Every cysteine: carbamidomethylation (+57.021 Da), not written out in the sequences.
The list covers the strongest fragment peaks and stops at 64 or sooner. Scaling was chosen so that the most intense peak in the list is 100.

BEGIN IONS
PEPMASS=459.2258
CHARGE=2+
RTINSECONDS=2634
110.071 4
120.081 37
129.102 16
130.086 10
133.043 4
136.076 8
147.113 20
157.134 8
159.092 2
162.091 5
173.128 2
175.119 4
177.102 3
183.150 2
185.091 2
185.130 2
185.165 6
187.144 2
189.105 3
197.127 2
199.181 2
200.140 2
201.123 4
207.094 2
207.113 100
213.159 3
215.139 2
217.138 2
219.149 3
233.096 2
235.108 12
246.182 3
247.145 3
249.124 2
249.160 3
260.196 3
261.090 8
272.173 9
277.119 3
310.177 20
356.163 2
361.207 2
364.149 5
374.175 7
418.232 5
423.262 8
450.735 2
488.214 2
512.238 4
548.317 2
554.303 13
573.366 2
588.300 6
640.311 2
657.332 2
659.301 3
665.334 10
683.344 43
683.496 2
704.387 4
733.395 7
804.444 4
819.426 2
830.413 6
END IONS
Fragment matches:
y1+: 147.113
y2+: 310.177
y3+: 423.262
y4+: 554.303
y5+: 683.344
y6+: 830.413
b2+: 235.108
b3+: 364.149
y1-H2O+: 129.102
y1-NH3+: 130.086
y5-H2O+: 665.334
a2+: 207.113
internal EM-CO: 233.096
internal FE-CO: 249.124
internal EM: 261.090
internal FE: 277.119
internal EML-H2O: 356.163
internal EML: 374.175
imm. F: 120.081
imm. Y: 136.076
Candidate peptides:
  SFEMLYK (0.99)
Modifications: none | Monoisotopic mass: 916.4364 Da | Precursor error: +0.7 ppm | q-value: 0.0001 | From protein: Sushi, von Willebrand factor type A, EGF and pentraxin domain-containing protein 1 (Svep1, A2AVA0) | Measured neutral mass: 916.437 Da | Order not fixed by the main ion series: none

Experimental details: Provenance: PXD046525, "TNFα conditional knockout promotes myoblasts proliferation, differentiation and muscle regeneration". The analysed material came from Mus musculus. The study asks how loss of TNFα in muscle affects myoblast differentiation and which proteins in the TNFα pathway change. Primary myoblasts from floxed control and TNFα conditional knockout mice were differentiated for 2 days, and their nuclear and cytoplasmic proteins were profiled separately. Digested with trypsin. Tandem mass spectra were obtained on Orbitrap Exploris 480 by means of HCD fragmentation.